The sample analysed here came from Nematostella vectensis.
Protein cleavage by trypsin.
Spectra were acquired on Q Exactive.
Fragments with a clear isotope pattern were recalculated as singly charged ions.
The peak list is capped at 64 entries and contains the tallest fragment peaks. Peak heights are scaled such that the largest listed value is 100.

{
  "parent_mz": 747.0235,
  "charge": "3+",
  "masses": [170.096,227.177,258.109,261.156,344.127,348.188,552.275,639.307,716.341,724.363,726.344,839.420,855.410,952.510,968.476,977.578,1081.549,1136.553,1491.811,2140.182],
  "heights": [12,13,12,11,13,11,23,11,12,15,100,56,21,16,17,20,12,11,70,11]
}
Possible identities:
1) WTPMDVEDALELLSSGFSNK - 0.90
Modified residues: none
Molecular formula: C99H151N23O34S
Monoisotopic mass: 2238.0515 Da
From protein: Phosphatidylinositol 3-kinase catalytic subunit type 3 (NEMVEDRAFT_v1g91901, A7RSD9)
Residues: 356-375
Organism: Nematostella vectensis
Measured neutral mass: 2238.049 Da
Identified fragments: internal-LL at 227.177, y2 at 261.156, internal-PMD at 344.127, y3 at 348.188, y5 at 552.275, y6 at 639.307, y7 at 726.344, y8 at 839.420, y9 at 952.510, y10 at 1081.549